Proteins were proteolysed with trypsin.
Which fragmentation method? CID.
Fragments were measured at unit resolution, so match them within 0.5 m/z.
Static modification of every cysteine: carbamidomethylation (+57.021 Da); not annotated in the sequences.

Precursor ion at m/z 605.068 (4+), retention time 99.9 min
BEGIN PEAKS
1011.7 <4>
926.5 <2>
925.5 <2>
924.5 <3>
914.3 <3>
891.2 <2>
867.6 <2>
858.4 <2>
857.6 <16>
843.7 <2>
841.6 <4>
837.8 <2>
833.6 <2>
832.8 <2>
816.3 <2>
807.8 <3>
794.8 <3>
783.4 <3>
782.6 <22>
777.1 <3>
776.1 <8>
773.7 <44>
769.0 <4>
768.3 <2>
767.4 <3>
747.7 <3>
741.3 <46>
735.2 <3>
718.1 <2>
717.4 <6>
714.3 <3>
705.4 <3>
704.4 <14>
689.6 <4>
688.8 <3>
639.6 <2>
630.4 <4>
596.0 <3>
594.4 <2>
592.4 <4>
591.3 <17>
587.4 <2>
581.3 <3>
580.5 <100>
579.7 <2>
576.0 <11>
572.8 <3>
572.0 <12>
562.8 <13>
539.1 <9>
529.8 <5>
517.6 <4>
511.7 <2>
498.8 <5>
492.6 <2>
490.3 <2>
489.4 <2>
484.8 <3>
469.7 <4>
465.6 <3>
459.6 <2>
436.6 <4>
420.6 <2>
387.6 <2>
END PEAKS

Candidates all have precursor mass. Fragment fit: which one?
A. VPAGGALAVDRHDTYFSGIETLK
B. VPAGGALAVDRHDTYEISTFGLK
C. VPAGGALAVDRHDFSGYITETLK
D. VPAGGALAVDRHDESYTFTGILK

VPAGGALAVDRHDFSGYITETLK, candidate C. For the b and y ions, the match counts are 15 for A, 13 for B, 26 for C and 15 for D.

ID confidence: 0.99
Annotation:
* 490.3 = y(4)
* 572.0 = b(17)^3
* 591.3 = y(5)
* 592.4 = y(5) M+1
* 704.4 = y(6)
* 705.4 = y(6) M+1
* 741.3 = y(21)^3
* 773.7 = y(22)^3
* 776.1 = b(16)^2
* 857.6 = b(17)^2
* 867.6 = y(7)
* 924.5 = y(8)
* 925.5 = y(8) M+1
* 926.5 = y(16)^2
* 1011.7 = y(9)